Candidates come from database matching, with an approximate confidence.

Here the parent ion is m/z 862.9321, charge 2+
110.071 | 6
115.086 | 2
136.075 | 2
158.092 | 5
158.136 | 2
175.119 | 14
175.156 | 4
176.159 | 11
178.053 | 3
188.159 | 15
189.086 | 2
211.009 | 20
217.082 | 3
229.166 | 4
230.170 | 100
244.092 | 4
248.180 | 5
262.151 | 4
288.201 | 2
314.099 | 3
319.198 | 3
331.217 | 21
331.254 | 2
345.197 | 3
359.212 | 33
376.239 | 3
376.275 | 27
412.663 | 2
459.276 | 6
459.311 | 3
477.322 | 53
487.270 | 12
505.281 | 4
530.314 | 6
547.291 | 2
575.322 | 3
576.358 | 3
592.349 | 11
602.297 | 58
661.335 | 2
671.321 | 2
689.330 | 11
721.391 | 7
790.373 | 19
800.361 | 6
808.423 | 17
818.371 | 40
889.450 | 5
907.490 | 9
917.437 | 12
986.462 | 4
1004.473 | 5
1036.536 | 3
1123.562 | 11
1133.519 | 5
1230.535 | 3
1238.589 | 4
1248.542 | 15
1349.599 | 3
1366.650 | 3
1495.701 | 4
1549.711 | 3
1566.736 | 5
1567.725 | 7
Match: [TMT6plex]-EQDSEVSEDTK[TMT6plex] (99%)
Modifications: a TMT 6/10/11-plex tag on the N-terminus and a TMT 6/10/11-plex tag on K11
Cleavages seen: 10 of 10
Source protein: SWI/SNF complex subunit SMARCC1 (SMARCC1, Q92922)
Residues: 819-829
Taxon: Homo sapiens
Residues the ladder does not order: none
Fragment assignments: 189.086 (internal SE-CO) | 217.082 (internal SE) | 230.170 (tag ion) | 244.092 (internal QD) | 331.217 (a1) | 359.212 (b1) | 376.275 (y1) | 459.276 (a2) | 459.311 (y2-H2O) | 477.322 (y2) | 487.270 (b2) | 575.322 (y3-NH3) | 592.349 (y3) | 602.297 (b3) | 661.335 (a4) | 671.321 (b4-H2O) | 689.330 (b4) | 721.391 (y4) | 790.373 (a5) | 800.361 (b5-H2O) | 808.423 (y5) | 818.371 (b5) | 889.450 (a6) | 907.490 (y6) | 917.437 (b6) | 986.462 (b7-H2O) | 1004.473 (b7) | 1036.536 (y7) | 1123.562 (y8) | 1133.519 (b8) | 1230.535 (b9-H2O) | 1238.589 (y9) | 1248.542 (b9) | 1349.599 (b10) | 1366.650 (y10)

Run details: The material is from Homo sapiens. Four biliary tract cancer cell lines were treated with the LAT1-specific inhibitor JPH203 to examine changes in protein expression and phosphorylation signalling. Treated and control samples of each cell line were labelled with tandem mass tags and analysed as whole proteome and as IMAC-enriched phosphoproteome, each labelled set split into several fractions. Proteins were cut into peptides with trypsin. Recorded on Q Exactive.